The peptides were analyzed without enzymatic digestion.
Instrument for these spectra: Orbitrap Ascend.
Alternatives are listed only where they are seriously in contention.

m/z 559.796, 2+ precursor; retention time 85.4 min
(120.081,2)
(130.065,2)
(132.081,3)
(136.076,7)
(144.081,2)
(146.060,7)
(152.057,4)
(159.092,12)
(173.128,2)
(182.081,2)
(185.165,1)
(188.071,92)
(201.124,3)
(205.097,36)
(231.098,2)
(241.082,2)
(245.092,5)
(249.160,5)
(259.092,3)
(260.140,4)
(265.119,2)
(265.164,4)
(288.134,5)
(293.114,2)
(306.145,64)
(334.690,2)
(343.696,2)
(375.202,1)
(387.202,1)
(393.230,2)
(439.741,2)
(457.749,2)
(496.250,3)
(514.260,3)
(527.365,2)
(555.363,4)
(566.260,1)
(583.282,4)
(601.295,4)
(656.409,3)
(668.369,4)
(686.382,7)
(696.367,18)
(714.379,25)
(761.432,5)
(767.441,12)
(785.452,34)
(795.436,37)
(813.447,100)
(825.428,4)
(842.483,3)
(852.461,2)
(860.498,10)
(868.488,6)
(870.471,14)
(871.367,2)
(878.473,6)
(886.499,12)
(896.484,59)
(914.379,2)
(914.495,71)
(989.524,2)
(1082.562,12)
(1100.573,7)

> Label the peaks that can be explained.
205.10 y1; 306.15 y2; 761.43 y6; 860.50 y7; 259.09 b2; 514.26 b4; 601.30 b5; 714.38 b6; 813.45 b7; 914.50 b8; 457.75 b8++; 288.13 y2-H2O; 387.20 y3-H2O; 842.48 y7-H2O; 241.08 b2-H2O; 496.25 b4-H2O; 583.28 b5-H2O; 696.37 b6-H2O; 795.44 b7-H2O; 896.48 b8-H2O; 231.10 a2; 686.38 a6; 785.45 a7; 886.50 a8; 173.13 internal SL-CO; 201.12 internal SL; 159.09 imm W

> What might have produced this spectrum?
EEVRSLVTW - 99%